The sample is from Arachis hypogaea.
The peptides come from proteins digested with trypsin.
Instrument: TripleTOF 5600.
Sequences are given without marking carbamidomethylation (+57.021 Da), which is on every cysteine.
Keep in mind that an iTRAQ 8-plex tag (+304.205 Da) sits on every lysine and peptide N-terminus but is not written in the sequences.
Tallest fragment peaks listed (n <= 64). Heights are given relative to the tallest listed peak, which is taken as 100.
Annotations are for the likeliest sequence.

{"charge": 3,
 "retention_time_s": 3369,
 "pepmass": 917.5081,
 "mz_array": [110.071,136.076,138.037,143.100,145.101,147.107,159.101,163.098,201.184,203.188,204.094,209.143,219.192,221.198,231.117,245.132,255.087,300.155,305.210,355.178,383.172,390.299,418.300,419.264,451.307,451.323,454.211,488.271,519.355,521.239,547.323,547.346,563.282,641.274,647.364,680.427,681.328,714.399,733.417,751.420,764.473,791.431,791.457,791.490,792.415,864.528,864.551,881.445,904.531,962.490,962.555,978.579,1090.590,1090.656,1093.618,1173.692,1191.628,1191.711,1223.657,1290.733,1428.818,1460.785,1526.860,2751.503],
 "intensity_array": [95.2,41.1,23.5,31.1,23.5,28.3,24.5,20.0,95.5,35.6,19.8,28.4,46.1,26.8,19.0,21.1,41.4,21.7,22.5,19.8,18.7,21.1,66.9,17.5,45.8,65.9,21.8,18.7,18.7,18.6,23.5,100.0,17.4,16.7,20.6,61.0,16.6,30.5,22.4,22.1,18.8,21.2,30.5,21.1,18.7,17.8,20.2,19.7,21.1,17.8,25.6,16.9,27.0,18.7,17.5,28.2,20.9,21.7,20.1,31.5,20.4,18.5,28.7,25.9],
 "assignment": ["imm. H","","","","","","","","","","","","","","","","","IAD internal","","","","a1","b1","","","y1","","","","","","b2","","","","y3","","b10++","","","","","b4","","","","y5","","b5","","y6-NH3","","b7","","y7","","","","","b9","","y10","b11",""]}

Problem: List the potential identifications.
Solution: LEPFIADTVHVMNDAITQK
Assignment confidence: 99%
Next best: none